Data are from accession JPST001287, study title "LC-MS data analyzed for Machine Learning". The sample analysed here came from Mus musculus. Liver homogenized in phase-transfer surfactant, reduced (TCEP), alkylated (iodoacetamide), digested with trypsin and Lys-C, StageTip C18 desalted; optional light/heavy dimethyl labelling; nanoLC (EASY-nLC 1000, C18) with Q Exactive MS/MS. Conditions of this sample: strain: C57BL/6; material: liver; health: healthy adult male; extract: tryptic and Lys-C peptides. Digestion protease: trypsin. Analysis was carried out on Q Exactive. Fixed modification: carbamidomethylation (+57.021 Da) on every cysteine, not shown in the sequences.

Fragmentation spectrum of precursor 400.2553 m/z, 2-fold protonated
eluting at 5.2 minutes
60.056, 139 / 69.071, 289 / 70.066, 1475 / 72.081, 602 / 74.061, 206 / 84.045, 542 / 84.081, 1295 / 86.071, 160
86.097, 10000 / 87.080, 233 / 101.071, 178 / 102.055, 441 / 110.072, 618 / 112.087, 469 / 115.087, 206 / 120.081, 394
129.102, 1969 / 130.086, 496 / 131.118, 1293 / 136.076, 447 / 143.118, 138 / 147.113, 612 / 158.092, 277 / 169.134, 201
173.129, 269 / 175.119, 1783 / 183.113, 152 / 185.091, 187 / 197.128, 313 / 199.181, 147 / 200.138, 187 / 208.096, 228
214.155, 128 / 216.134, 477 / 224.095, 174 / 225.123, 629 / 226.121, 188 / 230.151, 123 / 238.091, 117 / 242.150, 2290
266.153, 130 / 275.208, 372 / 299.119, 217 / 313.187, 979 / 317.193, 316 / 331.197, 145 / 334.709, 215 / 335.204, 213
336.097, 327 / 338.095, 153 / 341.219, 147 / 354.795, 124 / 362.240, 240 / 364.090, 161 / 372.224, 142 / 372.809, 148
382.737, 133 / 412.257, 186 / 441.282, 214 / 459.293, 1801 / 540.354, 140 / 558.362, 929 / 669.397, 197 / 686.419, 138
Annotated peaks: 86.097 imm L/I, 242.150 b2, 129.102 y1-18, 459.293 y4, 70.066 imm P, 84.081 imm K-17, 313.187 int. PSK, 558.362 y5, 225.123 b2-17, 147.113 y1, 72.081 imm V, 84.045 imm Q-17, 130.086 y1-17, 216.134 int. SK, 275.208 y2, 197.128 int. VP, 362.240 y3, 334.709 y6-18(2+), 441.282 y4-18, 335.204 y6-17(2+), 169.134 int. VP-28, 669.397 y6-17, 185.091 int. PS, 412.257 int. VPSK, 101.071 imm Q, 341.219 b3, 540.354 y5-18, 686.419 y6, 214.155 a2, 230.151 y4(2+)
Potential peptides: {"IQVPSKK": 0.99}
Modified residues: none
Chemical formula: C36H66N10O10
Monoisotopic mass: 798.4963 Da
Explained intensity: 72%
Specificity: one end was not made by the enzyme